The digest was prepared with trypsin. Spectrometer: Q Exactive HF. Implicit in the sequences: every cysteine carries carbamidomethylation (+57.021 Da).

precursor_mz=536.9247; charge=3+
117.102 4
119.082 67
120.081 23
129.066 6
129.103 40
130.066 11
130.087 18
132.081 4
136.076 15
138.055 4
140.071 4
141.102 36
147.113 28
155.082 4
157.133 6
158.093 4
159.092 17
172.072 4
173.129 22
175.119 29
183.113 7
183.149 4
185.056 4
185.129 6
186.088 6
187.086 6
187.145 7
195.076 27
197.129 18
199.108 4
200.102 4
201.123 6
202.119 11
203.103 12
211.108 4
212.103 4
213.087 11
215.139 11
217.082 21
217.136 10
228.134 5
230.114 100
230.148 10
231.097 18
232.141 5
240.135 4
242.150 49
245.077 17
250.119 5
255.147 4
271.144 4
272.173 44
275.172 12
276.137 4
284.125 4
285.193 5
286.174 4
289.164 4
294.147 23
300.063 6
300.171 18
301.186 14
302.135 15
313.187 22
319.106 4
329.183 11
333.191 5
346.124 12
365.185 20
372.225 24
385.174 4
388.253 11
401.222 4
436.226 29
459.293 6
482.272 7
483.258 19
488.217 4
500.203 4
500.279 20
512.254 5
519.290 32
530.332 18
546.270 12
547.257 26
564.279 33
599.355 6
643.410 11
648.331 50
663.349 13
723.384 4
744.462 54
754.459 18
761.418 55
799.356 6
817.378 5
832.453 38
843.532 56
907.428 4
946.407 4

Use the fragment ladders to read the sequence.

For the precursor at m/z 536.9247 in charge state 3+, the neutral mass is 1607.752 Da.

y-ion series, C-terminus onward, starting at 19.018 (water plus a proton):
y1 147.113: +128.095 = K
y2 294.147: +147.034 = M(+15.99)
y3 365.185: +71.038 = A
y4 436.226: +71.041 = A
y5 564.279: +128.053 = Q
y6 663.349: +99.070 = V
y8 907.428: +244.079 = a gap consistent with D + E, or M(+15.99) + P
How far from the last y ion to MH+? 701.33 = an unresolved gap

b-ion ladder, read starting at the N-terminus, from a single proton (1.007):
b2 300.171: +299.164 = a gap consistent with L/I + W
b3 401.222: +101.051 = T
b(n) 817.378: +416.156 = an unresolved gap
b(n) 946.407: +129.029 = E

From b 401.222, y 907.428 and the neutral mass: 301.12 = a gap consistent with D + W
From b 817.378, y 907.428 and the neutral mass: 115.04 = D

Reading, N- to C-terminus: [299.164]T[301.12]DEVQAAM[+15.9949]K (unresolved stretches are given as masses).

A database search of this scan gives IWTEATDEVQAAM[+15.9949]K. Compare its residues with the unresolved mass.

299.164: IW, 299.163 by calculation
301.12: EAT, 301.127 by calculation
Calculated mass 1607.750 Da; observed 1607.752 Da.

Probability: 0.99
Assigned peaks: {"y1": 147.113, "y2": 294.147, "y3": 365.185, "y4": 436.226, "y5": 564.279, "y6": 663.349, "y8": 907.428, "b2": 300.171, "b3": 401.222, "b7": 817.378, "b8": 946.407, "y1-H2O": 129.103, "y1-NH3": 130.087, "y2-CH4SO": 230.148, "y2-H2O": 276.137, "y3-CH4SO": 301.186, "y4-CH4SO": 372.225, "y5-NH3": 547.257, "y6-CH4SO": 599.355, "b4-H2O": 512.254, "b7-H2O": 799.356, "a2": 272.173, "imm(W)": 159.092}
Probable co-eluting peptide: GALALESVTGR [z=2] - b2 129.066, y1 175.119, y2 232.141, b3 242.150, b4 313.187, y3 333.191, y5 519.290, y6 648.331, y7 761.418, y8 832.453